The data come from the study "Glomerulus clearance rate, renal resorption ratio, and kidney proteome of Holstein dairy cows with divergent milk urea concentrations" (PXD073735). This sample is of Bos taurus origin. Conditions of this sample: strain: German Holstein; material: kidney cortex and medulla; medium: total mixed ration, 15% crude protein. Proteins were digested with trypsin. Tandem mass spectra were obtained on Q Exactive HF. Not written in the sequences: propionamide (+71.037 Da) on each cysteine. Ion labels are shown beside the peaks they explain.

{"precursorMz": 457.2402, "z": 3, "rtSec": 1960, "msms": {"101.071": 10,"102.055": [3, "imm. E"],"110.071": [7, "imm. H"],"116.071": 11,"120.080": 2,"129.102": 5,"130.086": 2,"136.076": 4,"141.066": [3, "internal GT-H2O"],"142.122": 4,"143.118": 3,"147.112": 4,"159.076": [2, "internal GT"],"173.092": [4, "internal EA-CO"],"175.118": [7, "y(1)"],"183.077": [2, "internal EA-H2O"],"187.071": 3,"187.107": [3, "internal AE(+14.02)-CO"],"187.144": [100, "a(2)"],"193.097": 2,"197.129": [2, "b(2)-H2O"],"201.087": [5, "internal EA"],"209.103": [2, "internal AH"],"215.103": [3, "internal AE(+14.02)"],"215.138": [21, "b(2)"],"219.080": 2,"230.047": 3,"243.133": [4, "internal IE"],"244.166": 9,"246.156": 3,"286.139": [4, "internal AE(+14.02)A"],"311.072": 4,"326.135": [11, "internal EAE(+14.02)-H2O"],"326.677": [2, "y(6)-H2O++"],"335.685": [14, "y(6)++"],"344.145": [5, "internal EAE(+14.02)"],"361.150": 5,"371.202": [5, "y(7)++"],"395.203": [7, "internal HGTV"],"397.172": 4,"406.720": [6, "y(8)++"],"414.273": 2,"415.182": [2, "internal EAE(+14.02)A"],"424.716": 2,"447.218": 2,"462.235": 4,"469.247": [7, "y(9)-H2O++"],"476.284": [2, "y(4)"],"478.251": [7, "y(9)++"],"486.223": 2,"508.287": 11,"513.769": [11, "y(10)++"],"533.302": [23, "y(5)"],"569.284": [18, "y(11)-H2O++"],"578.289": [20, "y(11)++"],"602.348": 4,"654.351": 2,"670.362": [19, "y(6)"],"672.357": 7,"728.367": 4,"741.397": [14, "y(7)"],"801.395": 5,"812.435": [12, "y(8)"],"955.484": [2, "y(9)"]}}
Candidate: TIEAE(+14.02)AAHGTVTR (prob. 90%)
Precursor error: -0.7 ppm | Backbone bonds with an ion: 9 of 12 | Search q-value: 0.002 | From protein: Isocitrate dehydrogenase [NADP], mitochondrial (IDH2, Q04467) | Position in protein: 341-353 | Species: Bos taurus